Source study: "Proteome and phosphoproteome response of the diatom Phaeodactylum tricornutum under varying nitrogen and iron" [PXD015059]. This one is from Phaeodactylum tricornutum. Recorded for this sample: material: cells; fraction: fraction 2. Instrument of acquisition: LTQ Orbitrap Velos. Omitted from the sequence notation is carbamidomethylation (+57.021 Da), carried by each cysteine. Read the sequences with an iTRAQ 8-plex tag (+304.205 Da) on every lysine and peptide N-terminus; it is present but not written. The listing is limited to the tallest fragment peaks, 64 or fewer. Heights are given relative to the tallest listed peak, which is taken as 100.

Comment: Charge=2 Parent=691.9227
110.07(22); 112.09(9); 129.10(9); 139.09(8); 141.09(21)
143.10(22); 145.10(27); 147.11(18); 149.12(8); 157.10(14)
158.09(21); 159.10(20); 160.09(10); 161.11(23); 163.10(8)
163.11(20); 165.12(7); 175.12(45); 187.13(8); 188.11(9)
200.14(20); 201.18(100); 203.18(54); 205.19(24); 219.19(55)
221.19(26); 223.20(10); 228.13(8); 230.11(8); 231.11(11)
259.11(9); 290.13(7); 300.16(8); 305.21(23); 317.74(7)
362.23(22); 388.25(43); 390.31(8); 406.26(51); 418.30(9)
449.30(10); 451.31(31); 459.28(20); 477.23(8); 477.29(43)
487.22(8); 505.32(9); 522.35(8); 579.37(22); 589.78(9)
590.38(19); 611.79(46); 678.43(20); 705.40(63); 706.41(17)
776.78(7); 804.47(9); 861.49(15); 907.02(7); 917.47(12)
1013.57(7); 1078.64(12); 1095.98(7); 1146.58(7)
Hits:
1. TAIDVGAK - 99%
Monoisotopic mass: 1381.8390 Da
Mass error: -5.9 ppm
Share of listed intensity explained: 30%
Precursor neutral mass: 1381.831 Da
Peak assignments: 451.31 = y1; 522.35 = y2; 579.37 = y3; 678.43 = y4; 406.26 = b1; 477.29 = b2; 590.38 = b3; 705.40 = b4; 804.47 = b5; 861.49 = b6; 505.32 = y2-NH3; 459.28 = b2-H2O; 449.30 = a2; 228.13 = int. VGA; 300.16 = int. AID; 305.21 = whole tag; 706.41 = b4 M+1